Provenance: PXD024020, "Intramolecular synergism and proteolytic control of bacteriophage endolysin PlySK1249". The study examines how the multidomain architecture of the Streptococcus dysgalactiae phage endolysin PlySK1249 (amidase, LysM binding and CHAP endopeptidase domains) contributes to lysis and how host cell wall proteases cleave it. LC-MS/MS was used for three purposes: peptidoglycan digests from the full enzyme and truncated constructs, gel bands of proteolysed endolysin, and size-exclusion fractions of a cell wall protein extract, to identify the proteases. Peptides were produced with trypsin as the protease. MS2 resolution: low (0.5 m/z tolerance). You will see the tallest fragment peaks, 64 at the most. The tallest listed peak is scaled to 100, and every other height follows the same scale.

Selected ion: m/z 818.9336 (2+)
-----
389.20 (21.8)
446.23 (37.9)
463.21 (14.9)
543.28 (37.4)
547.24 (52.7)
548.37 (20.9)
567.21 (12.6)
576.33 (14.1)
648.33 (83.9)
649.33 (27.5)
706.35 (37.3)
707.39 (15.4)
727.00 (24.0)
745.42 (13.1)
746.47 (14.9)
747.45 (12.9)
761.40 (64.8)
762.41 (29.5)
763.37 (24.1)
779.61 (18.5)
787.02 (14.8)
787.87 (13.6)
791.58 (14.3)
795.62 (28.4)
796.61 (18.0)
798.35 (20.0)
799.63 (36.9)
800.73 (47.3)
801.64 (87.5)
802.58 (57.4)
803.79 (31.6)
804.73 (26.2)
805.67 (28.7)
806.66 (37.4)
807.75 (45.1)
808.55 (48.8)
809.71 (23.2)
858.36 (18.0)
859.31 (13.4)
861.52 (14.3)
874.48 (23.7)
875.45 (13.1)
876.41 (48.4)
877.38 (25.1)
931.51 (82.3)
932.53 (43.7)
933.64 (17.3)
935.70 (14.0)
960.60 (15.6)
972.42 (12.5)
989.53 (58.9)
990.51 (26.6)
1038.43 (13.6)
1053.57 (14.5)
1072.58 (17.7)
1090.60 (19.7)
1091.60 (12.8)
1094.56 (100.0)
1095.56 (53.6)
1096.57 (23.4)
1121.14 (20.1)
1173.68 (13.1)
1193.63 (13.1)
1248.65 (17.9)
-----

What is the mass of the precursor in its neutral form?
First m/z − 1.00728, then × 2: 1635.853 Da.

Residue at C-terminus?
Lysine, written K.

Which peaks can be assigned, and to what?
389.20 [y3], 446.23 [y4], 547.24 [y5], 648.33 [y6], 761.40 [y7], 874.48 [y8], 931.51 [y9], 1094.56 [y10], 1193.63 [y11], 727.00 [y14^2], 543.28 [b6], 706.35 [b7], 876.41 [b9], 989.53 [b10], 1090.60 [b11], 1248.65 [b13], 745.42 [b8-18], 858.36 [b9-18], 1072.58 [b11-18], 1173.68 [b12-18], 548.37 [y5 M+1], 649.33 [y6 M+1], 707.39 [b7 M+1], 875.45 [y8 M+1], 877.38 [b9 M+1], 932.53 [y9 M+1], 990.51 [b10 M+1], 1091.60 [b11 M+1], 1095.56 [y10 M+1]

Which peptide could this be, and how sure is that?
IADSGVYGLLTTGNQK [high, 99%]

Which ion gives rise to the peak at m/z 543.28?
The peak at m/z 543.28 belongs to b6, i.e. the first 6 residues (IADSGV), charge 1+.

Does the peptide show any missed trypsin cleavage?
Count: 0.

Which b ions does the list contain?
b6, b7, b9, b10, b11 and b13.

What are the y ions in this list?
y3, y4, y5, y6, y7, y8, y9, y10, y11 and y14.